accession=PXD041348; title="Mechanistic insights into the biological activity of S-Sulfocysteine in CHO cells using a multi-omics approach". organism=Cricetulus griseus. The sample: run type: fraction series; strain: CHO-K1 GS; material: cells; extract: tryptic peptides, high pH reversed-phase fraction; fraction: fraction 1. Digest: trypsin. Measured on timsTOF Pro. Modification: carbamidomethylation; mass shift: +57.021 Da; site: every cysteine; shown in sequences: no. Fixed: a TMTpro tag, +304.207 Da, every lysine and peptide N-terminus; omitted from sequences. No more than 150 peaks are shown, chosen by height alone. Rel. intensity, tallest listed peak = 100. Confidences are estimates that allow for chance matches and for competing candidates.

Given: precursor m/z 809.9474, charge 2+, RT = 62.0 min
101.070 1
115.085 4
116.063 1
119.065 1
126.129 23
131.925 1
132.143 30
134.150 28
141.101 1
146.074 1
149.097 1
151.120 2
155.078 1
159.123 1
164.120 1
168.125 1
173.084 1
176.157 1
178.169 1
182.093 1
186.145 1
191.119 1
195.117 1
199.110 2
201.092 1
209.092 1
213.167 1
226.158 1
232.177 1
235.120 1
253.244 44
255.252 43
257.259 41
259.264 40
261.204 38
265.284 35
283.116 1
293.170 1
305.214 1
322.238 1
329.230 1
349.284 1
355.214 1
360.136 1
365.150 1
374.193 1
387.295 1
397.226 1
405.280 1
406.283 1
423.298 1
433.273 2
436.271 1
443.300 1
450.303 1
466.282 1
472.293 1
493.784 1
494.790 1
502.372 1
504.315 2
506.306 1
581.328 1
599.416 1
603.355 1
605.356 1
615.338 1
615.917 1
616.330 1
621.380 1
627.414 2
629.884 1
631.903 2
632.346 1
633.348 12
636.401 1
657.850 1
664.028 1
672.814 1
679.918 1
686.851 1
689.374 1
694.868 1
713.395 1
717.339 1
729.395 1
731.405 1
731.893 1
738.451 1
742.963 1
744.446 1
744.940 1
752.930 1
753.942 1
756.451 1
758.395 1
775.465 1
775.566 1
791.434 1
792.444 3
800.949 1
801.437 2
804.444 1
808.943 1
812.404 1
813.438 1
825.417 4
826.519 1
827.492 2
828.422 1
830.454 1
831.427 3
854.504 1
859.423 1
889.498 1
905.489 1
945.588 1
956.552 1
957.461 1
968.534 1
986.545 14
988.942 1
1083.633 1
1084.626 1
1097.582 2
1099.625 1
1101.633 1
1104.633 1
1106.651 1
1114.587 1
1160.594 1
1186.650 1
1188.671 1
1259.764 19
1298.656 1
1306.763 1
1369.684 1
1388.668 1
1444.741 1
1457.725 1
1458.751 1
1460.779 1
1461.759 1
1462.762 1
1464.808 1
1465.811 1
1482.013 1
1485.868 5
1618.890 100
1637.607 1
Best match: QAEPPKPED (confidence 90%)
PTMs: only the fixed ones | Chemical formula: C59[13C]14H117N13[15N]4O23 | Share of listed intensity explained: 44% | Bond coverage: 7 of 8 | Neutral mass: 1617.880 Da
Fragment annotation: 360.136 y3+, 792.444 y4+, 889.498 y5+, 986.545 y6+, 493.784 y6++, 1186.650 y8+, 433.273 b1+, 504.315 b2+, 633.348 b3+, 1259.764 b6+, 1485.868 b8+, 968.534 y6-H2O+, 1097.582 y7-H2O+, 615.338 b3-H2O+, 616.330 b3-NH3+, 621.380 b6-H2O++, 405.280 a1+, 605.356 a3+, 800.949 prec-H2O++, 801.437 prec-NH3++, 1618.890 prec+, 101.070 Q immonium, 305.214 whole tag, 126.129 reporter, 132.143 reporter, 134.150 reporter